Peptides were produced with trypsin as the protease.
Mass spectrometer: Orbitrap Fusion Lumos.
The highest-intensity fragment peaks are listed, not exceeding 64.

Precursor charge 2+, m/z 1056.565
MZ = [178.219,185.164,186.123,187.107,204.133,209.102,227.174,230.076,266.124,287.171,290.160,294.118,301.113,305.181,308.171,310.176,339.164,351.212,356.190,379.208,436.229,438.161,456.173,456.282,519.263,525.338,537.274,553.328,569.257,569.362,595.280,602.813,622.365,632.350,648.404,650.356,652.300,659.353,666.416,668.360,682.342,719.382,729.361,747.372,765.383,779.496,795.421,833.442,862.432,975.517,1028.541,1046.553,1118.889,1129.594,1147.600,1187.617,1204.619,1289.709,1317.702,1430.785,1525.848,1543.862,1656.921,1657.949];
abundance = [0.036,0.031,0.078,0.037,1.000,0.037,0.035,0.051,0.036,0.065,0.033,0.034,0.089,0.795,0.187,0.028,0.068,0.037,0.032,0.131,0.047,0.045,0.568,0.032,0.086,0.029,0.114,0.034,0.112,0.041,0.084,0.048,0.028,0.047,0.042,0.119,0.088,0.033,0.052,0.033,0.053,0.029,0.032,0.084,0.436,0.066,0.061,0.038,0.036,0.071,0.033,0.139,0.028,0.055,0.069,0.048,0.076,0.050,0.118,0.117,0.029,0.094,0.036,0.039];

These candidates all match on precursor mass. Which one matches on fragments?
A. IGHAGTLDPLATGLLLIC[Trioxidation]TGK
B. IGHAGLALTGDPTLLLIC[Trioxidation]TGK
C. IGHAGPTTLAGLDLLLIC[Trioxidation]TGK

IGHAGTLDPLATGLLLIC[Trioxidation]TGK, option A.

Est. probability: 90%
Interpreted peaks: y2-H2O (186.123) | y2-NH3 (187.107) | y2 (204.133) | internal HA (209.102) | internal LL (227.174) | internal GHA (266.124) | y3-H2O (287.171) | b3-H2O (290.160) | y3 (305.181) | b3 (308.171) | a4 (351.212) | b4 (379.208) | b5 (436.229) | y4-H2O (438.161) | y4 (456.173) | b6-H2O (519.263) | b6 (537.274) | internal PLATGL (553.328) | y5 (569.257) | b13^2 (602.813) | a7 (622.365) | b7-H2O (632.350) | b7 (650.356) | b14^2 (659.353) | y6 (682.342) | b8-H2O (747.372) | b8 (765.383) | y7 (795.421) | b9 (862.432) | b10 (975.517) | b11-H2O (1028.541) | b11 (1046.553) | b12-H2O (1129.594) | b12 (1147.600) | b13 (1204.619) | a14 (1289.709) | b14 (1317.702) | b15 (1430.785) | b16-H2O (1525.848) | b16 (1543.862)